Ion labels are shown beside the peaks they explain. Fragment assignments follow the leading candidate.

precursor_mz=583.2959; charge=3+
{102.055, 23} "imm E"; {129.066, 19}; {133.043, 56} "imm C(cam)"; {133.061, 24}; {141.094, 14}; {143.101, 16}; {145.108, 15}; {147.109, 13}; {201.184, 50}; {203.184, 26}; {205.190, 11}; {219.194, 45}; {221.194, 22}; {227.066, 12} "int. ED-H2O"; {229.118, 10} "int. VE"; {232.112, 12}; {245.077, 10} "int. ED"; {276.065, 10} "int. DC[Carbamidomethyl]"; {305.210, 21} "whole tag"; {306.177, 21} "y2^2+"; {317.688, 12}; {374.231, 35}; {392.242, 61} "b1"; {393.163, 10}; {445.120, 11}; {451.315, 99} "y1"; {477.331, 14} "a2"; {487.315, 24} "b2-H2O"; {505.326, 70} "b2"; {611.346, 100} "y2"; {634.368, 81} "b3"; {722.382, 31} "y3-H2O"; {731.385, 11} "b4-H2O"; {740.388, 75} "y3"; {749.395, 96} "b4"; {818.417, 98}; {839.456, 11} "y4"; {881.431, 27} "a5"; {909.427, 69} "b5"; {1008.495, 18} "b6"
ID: [iTRAQ8plex]-SLEDC[Carbamidomethyl]VEC[Carbamidomethyl]K[iTRAQ8plex], 99%
Molecular formula: C58[13C]14H122N18[15N]2O25S2
Precursor error: -4.7 ppm
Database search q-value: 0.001
Stretches of unproven order: none

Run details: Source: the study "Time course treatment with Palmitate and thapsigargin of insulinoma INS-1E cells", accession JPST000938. Sample from Rattus rattus. Recorded for this sample: material: INS-1E insulinoma cells; strain: INS-1E. The digestion used trypsin. The peptide ions were fragmented by HCD; the mass spectrometer was LTQ Orbitrap Velos.